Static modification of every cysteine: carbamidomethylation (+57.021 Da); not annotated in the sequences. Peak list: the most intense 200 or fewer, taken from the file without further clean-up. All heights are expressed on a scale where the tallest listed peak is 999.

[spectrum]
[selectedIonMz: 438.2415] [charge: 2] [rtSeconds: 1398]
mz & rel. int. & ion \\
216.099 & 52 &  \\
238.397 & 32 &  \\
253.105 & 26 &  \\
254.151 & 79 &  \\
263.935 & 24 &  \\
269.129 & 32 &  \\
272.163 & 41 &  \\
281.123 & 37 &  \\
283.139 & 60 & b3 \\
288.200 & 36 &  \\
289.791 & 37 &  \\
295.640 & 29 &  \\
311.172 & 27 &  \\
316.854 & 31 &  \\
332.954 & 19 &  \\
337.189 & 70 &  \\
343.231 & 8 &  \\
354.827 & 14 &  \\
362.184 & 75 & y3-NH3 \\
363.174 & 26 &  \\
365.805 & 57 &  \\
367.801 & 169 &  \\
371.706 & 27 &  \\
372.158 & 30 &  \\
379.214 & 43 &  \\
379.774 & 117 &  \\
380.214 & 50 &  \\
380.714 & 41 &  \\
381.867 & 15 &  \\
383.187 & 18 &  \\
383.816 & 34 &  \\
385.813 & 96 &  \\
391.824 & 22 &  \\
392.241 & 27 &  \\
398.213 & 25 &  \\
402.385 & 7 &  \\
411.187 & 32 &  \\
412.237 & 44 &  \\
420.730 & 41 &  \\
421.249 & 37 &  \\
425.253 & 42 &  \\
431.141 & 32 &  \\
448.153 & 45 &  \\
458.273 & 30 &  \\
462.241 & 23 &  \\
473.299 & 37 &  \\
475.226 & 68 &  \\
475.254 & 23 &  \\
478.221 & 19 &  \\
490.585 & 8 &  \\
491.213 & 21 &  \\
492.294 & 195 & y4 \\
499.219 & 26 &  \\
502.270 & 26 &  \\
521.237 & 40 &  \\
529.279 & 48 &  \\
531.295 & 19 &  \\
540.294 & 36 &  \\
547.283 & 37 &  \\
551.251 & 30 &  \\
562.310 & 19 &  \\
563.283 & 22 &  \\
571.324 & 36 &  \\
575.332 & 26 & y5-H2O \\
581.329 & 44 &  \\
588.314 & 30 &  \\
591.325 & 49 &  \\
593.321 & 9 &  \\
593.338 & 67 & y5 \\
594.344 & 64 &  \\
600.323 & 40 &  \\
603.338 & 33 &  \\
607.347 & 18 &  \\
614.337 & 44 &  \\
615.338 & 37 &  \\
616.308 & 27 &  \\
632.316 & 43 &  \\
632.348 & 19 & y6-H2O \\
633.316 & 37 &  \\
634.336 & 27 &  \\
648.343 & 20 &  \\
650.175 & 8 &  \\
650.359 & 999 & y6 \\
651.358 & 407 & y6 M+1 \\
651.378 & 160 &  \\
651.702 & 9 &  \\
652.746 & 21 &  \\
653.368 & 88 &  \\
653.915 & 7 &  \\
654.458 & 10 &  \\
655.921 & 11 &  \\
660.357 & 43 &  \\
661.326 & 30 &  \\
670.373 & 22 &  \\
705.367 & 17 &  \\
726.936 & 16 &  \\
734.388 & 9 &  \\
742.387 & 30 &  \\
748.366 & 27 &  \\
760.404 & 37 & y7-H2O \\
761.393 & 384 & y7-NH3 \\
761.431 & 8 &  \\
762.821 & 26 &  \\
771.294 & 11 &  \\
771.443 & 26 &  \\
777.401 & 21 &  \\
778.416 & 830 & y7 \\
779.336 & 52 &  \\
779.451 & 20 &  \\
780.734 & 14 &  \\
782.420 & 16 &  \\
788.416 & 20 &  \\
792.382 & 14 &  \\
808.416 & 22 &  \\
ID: PQGTLFGR (firm, 99%)
Mods: none | Calculated mass: 874.4661 Da | Error: +2.7 ppm | Cleavages seen: 4 of 7 | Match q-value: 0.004 | Specificity: one end was not made by the enzyme

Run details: Sampled organism(s): Caulobacter vibrioides NA1000. Sample conditions: strain: NA1000; medium: PYE. The proteins underwent trypsin digestion. The experiment used timsTOF Pro as its mass spectrometer.